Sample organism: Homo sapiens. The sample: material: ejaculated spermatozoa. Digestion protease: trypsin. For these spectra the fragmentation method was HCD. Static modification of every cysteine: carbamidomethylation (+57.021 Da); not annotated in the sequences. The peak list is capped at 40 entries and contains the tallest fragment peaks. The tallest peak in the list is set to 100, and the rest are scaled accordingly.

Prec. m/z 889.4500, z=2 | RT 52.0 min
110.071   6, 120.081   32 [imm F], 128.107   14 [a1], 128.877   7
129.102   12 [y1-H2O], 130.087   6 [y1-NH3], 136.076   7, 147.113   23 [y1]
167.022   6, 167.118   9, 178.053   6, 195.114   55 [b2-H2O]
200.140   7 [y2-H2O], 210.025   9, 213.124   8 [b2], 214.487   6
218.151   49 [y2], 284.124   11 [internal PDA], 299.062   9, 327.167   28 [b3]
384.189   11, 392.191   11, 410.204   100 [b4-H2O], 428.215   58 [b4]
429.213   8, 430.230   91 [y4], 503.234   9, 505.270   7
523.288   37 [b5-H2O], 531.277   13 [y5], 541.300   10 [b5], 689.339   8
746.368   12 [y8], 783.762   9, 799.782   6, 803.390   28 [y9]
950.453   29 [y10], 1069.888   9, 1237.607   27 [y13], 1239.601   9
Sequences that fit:
- (+42.01)-LGNTISSLFGGGTTPDAK (confident, 99%)
Modified residues: acetylation on the N-terminus
Elemental formula: C77H124N20O28
Theoretical neutral mass: 1776.8894 Da
Precursor mass error: -2.2 ppm
Explained intensity: 81%
Bond coverage: 11 of 17
Neutral mass: 1776.885 Da